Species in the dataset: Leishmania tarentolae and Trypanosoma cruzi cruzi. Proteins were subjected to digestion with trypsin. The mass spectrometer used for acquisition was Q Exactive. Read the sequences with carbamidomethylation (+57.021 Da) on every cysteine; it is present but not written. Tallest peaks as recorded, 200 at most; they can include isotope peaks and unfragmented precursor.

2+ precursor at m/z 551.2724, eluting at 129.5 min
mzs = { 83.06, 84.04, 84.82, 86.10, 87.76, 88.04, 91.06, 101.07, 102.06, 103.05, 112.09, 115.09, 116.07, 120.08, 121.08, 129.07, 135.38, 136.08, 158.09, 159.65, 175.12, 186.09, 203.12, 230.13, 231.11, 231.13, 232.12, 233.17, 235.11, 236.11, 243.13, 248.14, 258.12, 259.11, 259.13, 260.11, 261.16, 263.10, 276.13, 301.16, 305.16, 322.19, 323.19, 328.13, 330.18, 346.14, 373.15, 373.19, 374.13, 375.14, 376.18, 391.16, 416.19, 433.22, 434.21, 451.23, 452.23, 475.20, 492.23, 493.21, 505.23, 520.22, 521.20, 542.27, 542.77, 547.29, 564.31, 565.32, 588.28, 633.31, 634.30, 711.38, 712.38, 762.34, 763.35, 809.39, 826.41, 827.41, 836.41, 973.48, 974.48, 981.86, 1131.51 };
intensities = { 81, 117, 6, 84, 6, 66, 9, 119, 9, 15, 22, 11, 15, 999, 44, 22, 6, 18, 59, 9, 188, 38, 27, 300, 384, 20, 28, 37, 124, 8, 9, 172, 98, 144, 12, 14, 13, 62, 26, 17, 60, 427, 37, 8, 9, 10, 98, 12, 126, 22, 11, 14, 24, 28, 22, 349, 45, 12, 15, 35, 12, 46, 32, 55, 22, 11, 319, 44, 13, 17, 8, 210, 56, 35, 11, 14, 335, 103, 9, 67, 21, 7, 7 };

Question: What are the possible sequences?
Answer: QFDFIEFR (99%)

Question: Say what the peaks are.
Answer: y1 (175.12) | y2 (322.19) | y3 (451.23) | y4 (564.31) | y5 (711.38) | y6 (826.41) | y7 (973.48) | b2 (276.13) | b3 (391.16) | y1-17 (158.09) | y2-17 (305.16) | y3-18 (433.22) | y3-17 (434.21) | y4-17 (547.29) | b2-18 (258.12) | b2-17 (259.11) | b3-18 (373.15) | b3-17 (374.13) | b4-18 (520.22) | b4-17 (521.20) | b5-18 (633.31) | b6-18 (762.34) | a1 (101.07) | a2 (248.14) | precursor-18(2+) (542.27) | int(FI-28) (233.17) | int(FD-28) (235.11) | int(IE) (243.13) | int(FI) (261.16) | int(FD) (263.10) | int(DFIE) (505.23) | Imm-E-18 (84.04) | Imm-L/I (86.10) | Imm-D (88.04) | Imm-E (102.06) | Imm-R-17 (112.09) | Imm-F (120.08) | Imm-F isotope (121.08) | int(FD-28) isotope (236.11) | b2-17 isotope (260.11) | y2 isotope (323.19) | b3-17 isotope (375.14) | y3 isotope (452.23) | precursor-18(2+) isotope (542.77) | y4 isotope (565.32) | y5 isotope (712.38) | b6-18 isotope (763.35) | y6 isotope (827.41) | y7 isotope (974.48)

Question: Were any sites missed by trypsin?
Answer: Zero.

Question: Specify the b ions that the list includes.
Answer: b2 and b3.

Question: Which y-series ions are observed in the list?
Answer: y1, y2, y3, y4, y5, y6 and y7.

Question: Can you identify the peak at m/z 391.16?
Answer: m/z 391.16 is labelled b3, which refers to the first 3 residues (QFD), charge 1+.